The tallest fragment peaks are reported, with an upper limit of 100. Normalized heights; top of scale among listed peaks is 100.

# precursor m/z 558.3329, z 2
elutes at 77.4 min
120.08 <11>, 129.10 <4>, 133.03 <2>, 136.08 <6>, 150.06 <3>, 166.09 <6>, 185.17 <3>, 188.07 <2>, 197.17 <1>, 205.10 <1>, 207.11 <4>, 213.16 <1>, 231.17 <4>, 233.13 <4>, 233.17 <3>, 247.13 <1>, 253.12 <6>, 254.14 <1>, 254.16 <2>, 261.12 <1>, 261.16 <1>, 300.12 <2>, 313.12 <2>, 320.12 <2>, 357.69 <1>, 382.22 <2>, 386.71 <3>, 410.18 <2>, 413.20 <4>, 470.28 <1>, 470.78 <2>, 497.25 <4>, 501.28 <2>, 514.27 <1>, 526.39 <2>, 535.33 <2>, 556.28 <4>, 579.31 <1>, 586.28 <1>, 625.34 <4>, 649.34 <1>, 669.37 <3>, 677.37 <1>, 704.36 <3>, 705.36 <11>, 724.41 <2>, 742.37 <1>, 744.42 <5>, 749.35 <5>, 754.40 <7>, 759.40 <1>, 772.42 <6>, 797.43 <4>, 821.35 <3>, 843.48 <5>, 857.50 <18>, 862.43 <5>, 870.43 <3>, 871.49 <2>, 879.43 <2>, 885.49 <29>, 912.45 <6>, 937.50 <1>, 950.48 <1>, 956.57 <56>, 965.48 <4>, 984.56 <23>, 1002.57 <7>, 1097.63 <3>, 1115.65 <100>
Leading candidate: RPQDKFLVL
Reliability: 99%
Modified residues: none; Molecular formula: C52H86N14O13; Matched intensity: 63%; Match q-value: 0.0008; Stretches of unproven order: R1-P2
Assignments: 231.17: y2, 254.16: b2, 382.22: b3, 497.25: b4, 625.34: b5, 772.42: b6, 386.71: b6²⁺, 885.49: b7, 984.56: b8, 213.16: y2-H2O, 754.40: b6-H2O, 857.50: a7, 956.57: a8, 1115.65: parent, 120.08: immonium F

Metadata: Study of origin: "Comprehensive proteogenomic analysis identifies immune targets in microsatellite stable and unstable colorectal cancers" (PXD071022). The specimen is from Homo sapiens. The sample: material: primary tumor tissue (colon); clinical group: mucinous adenocarcinoma; extract: HLA class I peptides (W6/32 immunoprecipitation). Proteolytic digestion was not part of the sample preparation. Spectra from Orbitrap Ascend.